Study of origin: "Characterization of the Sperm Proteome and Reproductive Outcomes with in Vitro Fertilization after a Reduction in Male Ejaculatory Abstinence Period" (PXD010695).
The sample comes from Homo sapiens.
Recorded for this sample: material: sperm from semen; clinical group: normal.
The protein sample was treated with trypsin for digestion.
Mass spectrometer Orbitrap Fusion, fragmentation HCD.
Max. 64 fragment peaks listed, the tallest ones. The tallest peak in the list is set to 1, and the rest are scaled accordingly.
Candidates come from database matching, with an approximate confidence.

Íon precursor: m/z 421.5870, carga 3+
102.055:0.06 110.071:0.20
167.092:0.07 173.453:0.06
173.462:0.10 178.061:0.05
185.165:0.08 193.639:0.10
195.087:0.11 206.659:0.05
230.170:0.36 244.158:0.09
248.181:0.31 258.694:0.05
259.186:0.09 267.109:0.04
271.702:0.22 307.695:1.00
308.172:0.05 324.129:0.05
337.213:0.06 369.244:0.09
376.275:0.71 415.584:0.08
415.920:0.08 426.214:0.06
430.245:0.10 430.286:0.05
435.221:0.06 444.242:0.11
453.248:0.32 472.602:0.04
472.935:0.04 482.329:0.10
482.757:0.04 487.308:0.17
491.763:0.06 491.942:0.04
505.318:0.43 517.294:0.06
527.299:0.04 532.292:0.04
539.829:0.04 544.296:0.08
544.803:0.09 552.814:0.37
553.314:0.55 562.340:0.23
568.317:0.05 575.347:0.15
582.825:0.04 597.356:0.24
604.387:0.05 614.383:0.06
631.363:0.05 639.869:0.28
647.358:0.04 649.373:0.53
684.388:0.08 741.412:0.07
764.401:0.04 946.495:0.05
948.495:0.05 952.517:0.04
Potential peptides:
* [TMT6plex]-RLN[Deamidated]SGEK[TMT6plex]	99%
Chemical formula: C48[13C]8H97N13[15N]2O17; Monoisotopic mass: 1261.7396 Da; Share of listed intensity explained: 51%; Backbone bonds with an ion: 6 of 6; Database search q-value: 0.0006; Organism: Homo sapiens; Order taken from the database: none
Assigned peaks: immonium E 102.055 | b1^2 193.639 | cleaved tag 230.170 | y2-18^2 244.158 | b3^2 307.695 | y1 376.275 | precursor-18^3 415.584 | precursor-18^3 iso1 415.920 | b6^2 444.242 | b2-17 482.329 | y2-18 487.308 | y2 505.318 | y3 562.340 | b3-17 597.356 | b3 614.383 | y4-18 631.363 | y4 649.373 | b4-17 684.388 | b5-17 741.412 | y5 764.401